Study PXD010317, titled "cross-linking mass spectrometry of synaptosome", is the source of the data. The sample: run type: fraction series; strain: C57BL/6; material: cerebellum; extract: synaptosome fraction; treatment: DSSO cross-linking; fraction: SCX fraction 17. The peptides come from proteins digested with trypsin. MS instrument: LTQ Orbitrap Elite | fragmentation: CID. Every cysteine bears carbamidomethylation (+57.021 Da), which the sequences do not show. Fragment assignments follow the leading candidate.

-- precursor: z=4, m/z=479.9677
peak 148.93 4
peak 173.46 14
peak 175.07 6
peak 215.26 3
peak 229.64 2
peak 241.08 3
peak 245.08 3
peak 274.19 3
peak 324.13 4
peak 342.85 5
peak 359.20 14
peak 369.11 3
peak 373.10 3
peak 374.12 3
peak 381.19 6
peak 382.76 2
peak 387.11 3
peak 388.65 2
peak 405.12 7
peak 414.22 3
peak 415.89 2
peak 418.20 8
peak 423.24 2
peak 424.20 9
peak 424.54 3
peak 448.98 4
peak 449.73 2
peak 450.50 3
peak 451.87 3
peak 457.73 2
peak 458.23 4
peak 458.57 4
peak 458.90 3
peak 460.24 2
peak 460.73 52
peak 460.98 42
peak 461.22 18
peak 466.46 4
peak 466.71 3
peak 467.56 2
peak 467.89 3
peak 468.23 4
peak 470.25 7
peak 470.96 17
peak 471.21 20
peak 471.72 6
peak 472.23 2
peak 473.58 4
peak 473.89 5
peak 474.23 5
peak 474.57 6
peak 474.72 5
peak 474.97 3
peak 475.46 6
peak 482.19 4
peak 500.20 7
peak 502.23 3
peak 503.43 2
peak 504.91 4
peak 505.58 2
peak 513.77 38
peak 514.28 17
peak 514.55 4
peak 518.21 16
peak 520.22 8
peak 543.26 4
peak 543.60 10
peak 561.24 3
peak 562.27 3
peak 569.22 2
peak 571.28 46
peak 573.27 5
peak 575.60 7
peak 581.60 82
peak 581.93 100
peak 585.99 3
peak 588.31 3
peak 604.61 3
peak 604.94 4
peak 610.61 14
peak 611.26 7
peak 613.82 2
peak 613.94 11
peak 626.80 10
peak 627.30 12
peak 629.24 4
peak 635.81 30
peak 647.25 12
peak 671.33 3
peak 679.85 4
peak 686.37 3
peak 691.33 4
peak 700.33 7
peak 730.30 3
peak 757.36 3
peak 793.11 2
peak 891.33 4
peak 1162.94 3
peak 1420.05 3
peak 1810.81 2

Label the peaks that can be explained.
b2 = 175.07; y4++ = 229.64; internal EN(+0.98) = 245.08; y9+++ = 342.85; y3 = 359.20; internal EEN(+0.98) = 374.12; y10+++ = 381.19; b4-H2O = 387.11; b4 = 405.12; y11+++ = 424.20; y8++ = 470.25; prec-H2O++++ = 475.46; b5-H2O = 500.20; y13+++ = 504.91; y9++ = 513.77; b5 = 518.21; b14+++ = 520.22; y14+++ = 543.26; y10++ = 571.28; y15+++ = 581.60; y15+++ isotope = 581.93; y16+++ = 610.61; y11-H2O++ = 626.80; y11-NH3++ = 627.30; b6-H2O = 629.24; y11++ = 635.81; b6 = 647.25; y12-H2O++ = 691.33; y12++ = 700.33; b13++ = 730.30; b8 = 891.33

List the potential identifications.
{"SSDDLEEN(+0.98)SSEHKVPSR": "near certain"}

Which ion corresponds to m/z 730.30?
m/z 730.30 is labelled b13++, which refers to the first 13 residues (SSDDLEENSSEHK), charge 2+.

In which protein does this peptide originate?
Calmin (Clmn, Q8C5W0), residues 905 to 921.